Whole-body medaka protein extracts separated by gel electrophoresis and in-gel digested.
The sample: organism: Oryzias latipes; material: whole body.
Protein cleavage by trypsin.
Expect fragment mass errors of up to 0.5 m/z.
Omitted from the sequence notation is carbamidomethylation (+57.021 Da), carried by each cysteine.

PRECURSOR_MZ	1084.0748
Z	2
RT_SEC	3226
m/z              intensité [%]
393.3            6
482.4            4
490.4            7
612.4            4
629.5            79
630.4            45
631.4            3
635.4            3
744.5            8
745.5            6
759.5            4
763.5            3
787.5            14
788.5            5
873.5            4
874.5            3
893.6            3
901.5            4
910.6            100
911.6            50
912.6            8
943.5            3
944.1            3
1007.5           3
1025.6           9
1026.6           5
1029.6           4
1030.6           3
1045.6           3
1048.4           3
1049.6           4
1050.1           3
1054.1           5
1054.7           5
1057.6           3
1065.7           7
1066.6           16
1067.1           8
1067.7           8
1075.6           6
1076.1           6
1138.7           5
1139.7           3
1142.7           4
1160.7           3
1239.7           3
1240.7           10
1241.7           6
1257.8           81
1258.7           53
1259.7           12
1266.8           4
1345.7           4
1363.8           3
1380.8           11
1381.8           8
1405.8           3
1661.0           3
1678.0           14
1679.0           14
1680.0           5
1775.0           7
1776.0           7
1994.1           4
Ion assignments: 393.3 is y3 | 635.4 is y5 | 763.5 is y6 | 910.6 is y7 | 1025.6 is y8 | 1138.7 is y9 | 1266.8 is y10 | 1380.8 is y11 | 1678.0 is y14 | 490.4 is b4 | 787.5 is b7 | 901.5 is b8 | 1029.6 is b9 | 1142.7 is b10 | 1257.8 is b11 | 629.5 is b11²⁺ | 1775.0 is b15 | 893.6 is y7-NH3 | 1363.8 is y11-NH3 | 1661.0 is y14-NH3 | 1239.7 is b11-H2O | 1240.7 is b11-NH3 | 759.5 is a7 | 873.5 is a8 | 788.5 is b7 M+1 | 911.6 is y7 M+1 | 1026.6 is y8 M+1 | 1030.6 is b9 M+1 | 1139.7 is y9 M+1 | 1241.7 is b11-NH3 M+1 | 1258.7 is b11 M+1 | 1381.8 is y11 M+1 | 1679.0 is y14 M+1 | 1776.0 is b15 M+1
Possible sequences:
1) FVSRPAENKLDFQLEAFR (confidence 0.99)
Modifications: none
Precursor mass error: +5.9 ppm
Bond coverage: 9 of 17
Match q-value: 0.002
Precursor neutral mass: 2166.135 Da
Order taken from the database: F1-R4, P5-E7, L14-E15, A16-R18